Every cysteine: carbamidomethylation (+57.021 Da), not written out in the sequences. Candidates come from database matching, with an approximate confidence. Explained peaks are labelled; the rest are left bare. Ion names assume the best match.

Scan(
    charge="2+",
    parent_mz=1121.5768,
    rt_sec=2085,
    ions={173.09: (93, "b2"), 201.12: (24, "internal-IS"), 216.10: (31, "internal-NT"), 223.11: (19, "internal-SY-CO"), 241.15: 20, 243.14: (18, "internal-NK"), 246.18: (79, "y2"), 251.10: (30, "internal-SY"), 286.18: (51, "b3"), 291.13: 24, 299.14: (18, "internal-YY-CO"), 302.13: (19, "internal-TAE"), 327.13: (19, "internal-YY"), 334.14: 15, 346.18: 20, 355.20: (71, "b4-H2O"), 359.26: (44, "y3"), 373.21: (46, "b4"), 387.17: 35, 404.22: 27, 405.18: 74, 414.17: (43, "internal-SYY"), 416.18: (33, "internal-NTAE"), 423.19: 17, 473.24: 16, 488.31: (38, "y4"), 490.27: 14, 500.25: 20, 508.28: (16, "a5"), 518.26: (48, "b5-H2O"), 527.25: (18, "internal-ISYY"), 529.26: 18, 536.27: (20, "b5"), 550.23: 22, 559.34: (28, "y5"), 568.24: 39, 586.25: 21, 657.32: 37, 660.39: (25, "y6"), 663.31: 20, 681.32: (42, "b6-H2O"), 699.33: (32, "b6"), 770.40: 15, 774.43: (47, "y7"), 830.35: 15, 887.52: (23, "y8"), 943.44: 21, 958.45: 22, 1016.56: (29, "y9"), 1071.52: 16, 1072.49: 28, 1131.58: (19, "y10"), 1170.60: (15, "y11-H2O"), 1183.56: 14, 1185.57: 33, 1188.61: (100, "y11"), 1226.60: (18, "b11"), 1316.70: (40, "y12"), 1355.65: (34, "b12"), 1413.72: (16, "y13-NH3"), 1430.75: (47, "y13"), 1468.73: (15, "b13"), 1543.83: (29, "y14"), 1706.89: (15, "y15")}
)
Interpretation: TAISYYLNKGDEINTAEIVK
Reliability: 0.99
PTMs: none
Chemical formula: C100H160N24O34
Precursor mass error: -6.2 ppm
Share of listed intensity explained: 69%
Cleavages seen: 17 of 19
From protein: D-alanine--D-alanine ligase (ddl, A5FGN3)
Location: 130-149
Precursor neutral mass: 2241.139 Da

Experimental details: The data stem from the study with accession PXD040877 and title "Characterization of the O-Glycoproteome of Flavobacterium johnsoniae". Organism: Flavobacterium johnsoniae UW101. enzyme=trypsin. MS instrument: Orbitrap Fusion Lumos.